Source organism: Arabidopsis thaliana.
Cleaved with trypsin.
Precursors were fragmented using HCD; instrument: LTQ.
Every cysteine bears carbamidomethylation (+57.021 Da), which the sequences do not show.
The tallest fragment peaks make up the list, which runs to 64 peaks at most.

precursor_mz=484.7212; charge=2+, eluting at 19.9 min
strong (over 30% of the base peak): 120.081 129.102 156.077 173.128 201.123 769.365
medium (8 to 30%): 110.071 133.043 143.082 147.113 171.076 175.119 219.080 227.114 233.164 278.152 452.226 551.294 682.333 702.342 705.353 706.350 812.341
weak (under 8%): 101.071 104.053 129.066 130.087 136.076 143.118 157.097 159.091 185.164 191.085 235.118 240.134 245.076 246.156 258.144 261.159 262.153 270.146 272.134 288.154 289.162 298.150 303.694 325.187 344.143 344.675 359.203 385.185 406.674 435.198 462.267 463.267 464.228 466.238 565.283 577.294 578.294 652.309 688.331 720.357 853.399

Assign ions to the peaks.
147.113,y1
278.152,y2
464.228,y3
565.283,y4
652.309,y5
812.341,y6
406.674,y6++
157.097,b2
130.087,y1-NH3
129.102,a2
104.053,imm. M
133.043,imm. C(cam)
159.091,imm. W

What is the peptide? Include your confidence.
- GVCSTWMK - 99%

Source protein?
NADPH--cytochrome P450 reductase 1 (ATR1, Q9SB48), residues 504 to 511 (not unique: other genes encoding it, 6).